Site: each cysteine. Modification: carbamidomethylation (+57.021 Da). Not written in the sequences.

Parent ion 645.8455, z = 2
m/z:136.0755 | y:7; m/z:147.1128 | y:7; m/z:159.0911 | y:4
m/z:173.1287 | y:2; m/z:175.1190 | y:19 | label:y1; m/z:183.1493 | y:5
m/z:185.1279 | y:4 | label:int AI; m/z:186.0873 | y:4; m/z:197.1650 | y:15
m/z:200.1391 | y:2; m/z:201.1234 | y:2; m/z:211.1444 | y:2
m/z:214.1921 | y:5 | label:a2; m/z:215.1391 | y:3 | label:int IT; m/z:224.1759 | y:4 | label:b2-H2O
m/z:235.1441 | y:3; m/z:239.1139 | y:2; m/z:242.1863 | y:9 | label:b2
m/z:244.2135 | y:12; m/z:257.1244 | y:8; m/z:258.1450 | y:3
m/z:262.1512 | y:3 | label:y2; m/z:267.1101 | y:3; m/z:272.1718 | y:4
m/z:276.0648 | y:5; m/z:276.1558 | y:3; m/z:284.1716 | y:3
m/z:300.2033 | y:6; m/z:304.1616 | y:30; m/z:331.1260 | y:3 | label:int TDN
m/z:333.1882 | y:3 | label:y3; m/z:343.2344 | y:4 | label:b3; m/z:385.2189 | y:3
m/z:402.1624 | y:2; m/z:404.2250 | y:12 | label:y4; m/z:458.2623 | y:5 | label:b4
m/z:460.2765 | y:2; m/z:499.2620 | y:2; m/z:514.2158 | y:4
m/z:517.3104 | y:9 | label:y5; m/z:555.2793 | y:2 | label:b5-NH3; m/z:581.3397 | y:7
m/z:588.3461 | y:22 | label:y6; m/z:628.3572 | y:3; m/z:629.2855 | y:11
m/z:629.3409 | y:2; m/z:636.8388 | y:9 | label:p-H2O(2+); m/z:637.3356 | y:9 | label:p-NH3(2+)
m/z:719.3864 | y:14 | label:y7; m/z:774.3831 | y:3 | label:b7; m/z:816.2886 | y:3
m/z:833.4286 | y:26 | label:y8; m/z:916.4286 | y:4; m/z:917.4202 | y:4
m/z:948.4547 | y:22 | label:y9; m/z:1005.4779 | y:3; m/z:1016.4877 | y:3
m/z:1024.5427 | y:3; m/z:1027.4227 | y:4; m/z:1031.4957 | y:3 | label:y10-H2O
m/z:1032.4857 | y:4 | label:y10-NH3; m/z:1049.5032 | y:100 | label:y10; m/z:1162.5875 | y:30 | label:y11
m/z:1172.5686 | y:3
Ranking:
* KITDNMAIAASR (confidence 99%)
Mods: none | Bonds covered: 11 of 11 | Neutral mass: 1289.676 Da

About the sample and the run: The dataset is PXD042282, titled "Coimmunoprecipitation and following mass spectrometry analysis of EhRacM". The sample was prepared from Entamoeba histolytica HM-1:IMSS. Experimental condition: strain: HM-1:IMSS; material: trophozoites; genotype: empty vector (pEhEx-HA mock); treatment: DSP crosslinking; medium: BIS medium; extract: anti-HA co-immunoprecipitation eluate. Cleaved with trypsin. For these measurements the instrument was Orbitrap Fusion Lumos.